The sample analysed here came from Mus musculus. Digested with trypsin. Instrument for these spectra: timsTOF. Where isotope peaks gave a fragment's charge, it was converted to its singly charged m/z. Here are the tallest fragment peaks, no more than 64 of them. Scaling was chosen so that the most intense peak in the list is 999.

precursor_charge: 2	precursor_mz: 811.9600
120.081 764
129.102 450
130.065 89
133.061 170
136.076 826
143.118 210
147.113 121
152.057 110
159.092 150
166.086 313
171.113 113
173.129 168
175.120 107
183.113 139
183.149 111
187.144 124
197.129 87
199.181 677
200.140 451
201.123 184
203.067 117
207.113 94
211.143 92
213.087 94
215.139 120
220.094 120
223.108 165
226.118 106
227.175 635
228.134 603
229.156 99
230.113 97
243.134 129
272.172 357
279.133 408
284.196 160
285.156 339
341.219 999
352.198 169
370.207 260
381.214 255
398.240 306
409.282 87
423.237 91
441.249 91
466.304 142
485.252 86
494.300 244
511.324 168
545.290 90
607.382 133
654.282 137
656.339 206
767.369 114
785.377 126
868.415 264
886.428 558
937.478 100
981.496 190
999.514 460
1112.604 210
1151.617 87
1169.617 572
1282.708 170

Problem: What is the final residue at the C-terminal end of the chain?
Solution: The residue is leucine or isoleucine (L/I).

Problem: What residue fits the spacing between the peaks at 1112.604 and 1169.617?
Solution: Gap of 57.013 observed, consistent with residue mass 57.021 for glycine (G).

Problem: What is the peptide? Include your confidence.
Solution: LLNLGLITESQAHTL, probability 99%

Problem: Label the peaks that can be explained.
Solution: internal LG-CO = 143.118; internal LG = 171.113; a2 = 199.181; internal LN-CO = 200.140; y2-H2O = 215.139; b2 = 227.175; internal LN = 228.134; internal LGL = 284.196; internal NLG = 285.156; b3 = 341.219; y3-H2O = 352.198; y3 = 370.207; internal LNLG = 398.240; y4-H2O = 423.237; y4 = 441.249; b5-NH3 = 494.300; b5 = 511.324; b6-NH3 = 607.382; y6 = 656.339; y7-H2O = 767.369; y7 = 785.377; y8-H2O = 868.415; y8 = 886.428; y9-H2O = 981.496; y9 = 999.514; y10 = 1112.604; y11-H2O = 1151.617; y11 = 1169.617; y12 = 1282.708

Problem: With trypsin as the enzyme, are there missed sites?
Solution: The peptide contains none.

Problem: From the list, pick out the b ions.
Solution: b2, b3 and b5.

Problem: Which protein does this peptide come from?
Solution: Secretogranin-3 (Scg3, P47867), residues 178 to 192.